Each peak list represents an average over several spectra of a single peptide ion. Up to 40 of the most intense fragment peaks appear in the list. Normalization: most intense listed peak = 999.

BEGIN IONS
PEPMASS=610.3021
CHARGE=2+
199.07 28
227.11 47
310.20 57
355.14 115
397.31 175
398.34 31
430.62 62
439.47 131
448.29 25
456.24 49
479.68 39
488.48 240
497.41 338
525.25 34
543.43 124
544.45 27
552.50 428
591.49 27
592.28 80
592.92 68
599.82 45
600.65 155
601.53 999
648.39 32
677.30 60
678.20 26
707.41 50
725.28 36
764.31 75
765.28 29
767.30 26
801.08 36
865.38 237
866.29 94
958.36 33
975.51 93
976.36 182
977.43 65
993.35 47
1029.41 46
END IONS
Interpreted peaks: 199.07 is a2, 227.11 is b2, 310.20 is y2, 355.14 is b3, 397.31 is y3, 398.34 is y3 isotope, 439.47 is b4-NH3, 448.29 is y8-H3PO4(2+), 456.24 is b4, 497.41 is y8(2+), 525.25 is b5-H2O, 543.43 is b5, 544.45 is b5 isotope, 601.53 is precursor-H2O(2+), 677.30 is y5, 678.20 is y5 isotope, 725.28 is b7-H3PO4, 764.31 is y6, 765.28 is y6 isotope, 767.30 is y7-H3PO4, 865.38 is y7, 866.29 is y7 isotope, 975.51 is b9-H3PO4, 976.36 is y8-NH3, 977.43 is y8-NH3 isotope, 993.35 is y8
Best match: LLQTSS[Phospho]ISYK
Confidence: strong
Next best: LLQTSSIS[Phospho]YK (very weak); LLQTS[Phospho]SISYK (very weak)
Mods: phosphorylation on S6
Matched intensity: 70%
Bond coverage: 6 of 9
Order not shown by the fragments: S6-I7, Y9-K10

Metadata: Taxon: Plasmodium falciparum. Fragmentation mode: CID. Fragment m/z values are accurate only to about 0.5.